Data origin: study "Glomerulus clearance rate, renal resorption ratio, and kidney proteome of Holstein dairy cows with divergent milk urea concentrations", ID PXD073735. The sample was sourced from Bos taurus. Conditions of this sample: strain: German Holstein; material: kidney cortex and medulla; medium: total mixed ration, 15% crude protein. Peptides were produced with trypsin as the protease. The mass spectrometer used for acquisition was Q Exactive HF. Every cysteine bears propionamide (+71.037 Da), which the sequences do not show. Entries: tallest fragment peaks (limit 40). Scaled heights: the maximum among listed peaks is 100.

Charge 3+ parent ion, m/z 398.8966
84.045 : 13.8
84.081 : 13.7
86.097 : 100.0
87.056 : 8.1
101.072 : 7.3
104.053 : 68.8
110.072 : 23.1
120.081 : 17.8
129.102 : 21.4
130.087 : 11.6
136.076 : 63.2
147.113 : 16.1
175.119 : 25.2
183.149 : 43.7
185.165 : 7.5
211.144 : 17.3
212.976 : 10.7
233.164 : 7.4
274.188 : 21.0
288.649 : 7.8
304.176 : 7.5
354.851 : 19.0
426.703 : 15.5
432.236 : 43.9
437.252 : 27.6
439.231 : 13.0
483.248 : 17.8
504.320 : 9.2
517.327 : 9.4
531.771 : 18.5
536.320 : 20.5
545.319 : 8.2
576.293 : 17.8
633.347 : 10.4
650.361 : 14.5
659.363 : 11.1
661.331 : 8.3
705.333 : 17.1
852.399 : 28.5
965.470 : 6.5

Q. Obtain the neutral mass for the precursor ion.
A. Applying (m/z − 1.00728) × 3 yields 1193.668 Da.

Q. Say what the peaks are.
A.
- 175.119: y1
- 274.188: y2
- 437.252: y3
- 536.320: y4
- 650.361: y5
- 304.176: b2
- 432.236: b3
- 545.319: b4
- 659.363: b5
- 517.327: a4
- 84.045: immonium Q-NH3
- 86.097: immonium L/I
- 87.056: immonium N
- 101.072: immonium Q
- 120.081: immonium F
- 136.076: immonium Y

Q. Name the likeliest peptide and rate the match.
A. RFQINVYVR, probability 99%
Another precursor seems to contribute: MPLFEHYTR (3+, m/z 398.53): y3 439.231, y4 576.293, y5 705.333, y6 852.399